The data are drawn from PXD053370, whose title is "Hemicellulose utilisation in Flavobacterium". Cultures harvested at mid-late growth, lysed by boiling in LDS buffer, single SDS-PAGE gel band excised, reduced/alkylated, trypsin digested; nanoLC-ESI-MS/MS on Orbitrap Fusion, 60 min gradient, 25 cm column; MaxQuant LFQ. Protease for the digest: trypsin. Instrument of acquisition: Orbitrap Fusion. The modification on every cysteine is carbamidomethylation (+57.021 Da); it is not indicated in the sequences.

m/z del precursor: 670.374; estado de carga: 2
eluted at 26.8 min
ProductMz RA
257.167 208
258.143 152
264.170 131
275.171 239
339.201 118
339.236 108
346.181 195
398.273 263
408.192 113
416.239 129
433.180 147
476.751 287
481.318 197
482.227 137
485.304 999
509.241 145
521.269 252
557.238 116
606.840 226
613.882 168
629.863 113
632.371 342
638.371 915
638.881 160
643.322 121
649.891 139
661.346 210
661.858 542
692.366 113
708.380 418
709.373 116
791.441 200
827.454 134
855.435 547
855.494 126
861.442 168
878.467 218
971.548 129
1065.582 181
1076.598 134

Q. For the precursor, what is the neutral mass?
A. Take the m/z, subtract 1.00728, multiply what remains by 2, and you get 1338.733 Da.

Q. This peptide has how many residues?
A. Peptide length = 11 residues.

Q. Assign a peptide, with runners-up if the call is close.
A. KAVVM(ox)YFPIQK 0.99

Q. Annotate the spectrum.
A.
275.171: y2
485.304: y4
632.371: y5
521.269: y8++
398.273: b4
708.380: b6
855.435: b7
476.751: b8++
1065.582: b9
258.143: y2-NH3
878.467: y7-CH4SO
1076.598: y9-CH4SO
346.181: b6-NH3++
791.441: b7-CH4SO
638.371: precursor-CH4SO++
661.858: precursor-NH3++
339.201: internal PIQ
408.192: internal YFP
509.241: internal VVM(ox)Y
557.238: internal VM(ox)YF

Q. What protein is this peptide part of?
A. 2,3,4,5-tetrahydropyridine-2,6-dicarboxylate N-succinyltransferase (BWK62_06280, A0A246GBF7, Flavobacterium columnare), residues 57 to 67; number of other genes with the same peptide: 3.

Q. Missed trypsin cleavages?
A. 1 found, after K1.

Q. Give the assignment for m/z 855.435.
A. m/z 855.435 is identified as b7, representing the first 7 residues (KAVVMYF), charge 1+.

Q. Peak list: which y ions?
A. y2, y4, y5 and y8.